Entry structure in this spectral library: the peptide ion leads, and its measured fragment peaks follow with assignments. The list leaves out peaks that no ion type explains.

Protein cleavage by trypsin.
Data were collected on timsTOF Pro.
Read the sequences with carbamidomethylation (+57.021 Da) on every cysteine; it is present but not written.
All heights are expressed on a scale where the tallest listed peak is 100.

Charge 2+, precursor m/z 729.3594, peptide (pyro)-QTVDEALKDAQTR
```text
(1457.712, 100) [p]
(718.381, 10) [y6]
(831.465, 7) [y7]
(902.505, 6) [y8]
(590.287, 6) [y5]
(1031.544, 5) [y9]
(627.259, 4) [b6]
(556.220, 4) [b5]
(1146.572, 4) [y10]
(475.261, 4) [y4]
(427.180, 3) [b4]
(983.467, 2) [b9]
(528.230, 1) [a5]
```
Conf.: almost certain, 99%